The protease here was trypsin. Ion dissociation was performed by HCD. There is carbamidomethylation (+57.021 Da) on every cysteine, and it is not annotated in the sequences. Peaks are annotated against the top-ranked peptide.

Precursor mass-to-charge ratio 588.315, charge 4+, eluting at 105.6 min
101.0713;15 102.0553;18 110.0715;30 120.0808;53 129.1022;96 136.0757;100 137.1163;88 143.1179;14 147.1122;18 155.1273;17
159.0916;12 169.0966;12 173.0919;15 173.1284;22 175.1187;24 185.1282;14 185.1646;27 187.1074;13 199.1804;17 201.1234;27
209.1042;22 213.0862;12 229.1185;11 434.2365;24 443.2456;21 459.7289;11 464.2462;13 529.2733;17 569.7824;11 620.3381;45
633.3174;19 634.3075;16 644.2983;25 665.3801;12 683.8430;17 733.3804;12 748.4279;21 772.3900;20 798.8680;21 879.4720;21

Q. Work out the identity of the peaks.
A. {"y1": 175.1187, "y4": 464.2462, "y6": 620.3381, "y7": 748.4279, "y8": 879.4720, "y10++": 569.7824, "y11++": 634.3075, "y12++": 683.8430, "y13++": 733.3804, "b4": 529.2733, "b5": 644.2983, "b6": 772.3900, "b7++": 443.2456, "b7-H2O++": 434.2365, "immonium E": 102.0553}

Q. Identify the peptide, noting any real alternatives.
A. KREDDKLVVECVMKGVTSTR
Probability: 99%

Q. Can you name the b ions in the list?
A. b4, b5, b6 and b7.

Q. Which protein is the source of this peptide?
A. Fatty acid-binding protein, adipocyte (FABP4, P15090), residues 108 to 127.

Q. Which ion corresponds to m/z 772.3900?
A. At m/z 772.3900 the ion is b6, which denotes the first 6 residues (KREDDK), charge 1+.

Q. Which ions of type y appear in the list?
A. y1, y4, y6, y7, y8, y10, y11, y12 and y13.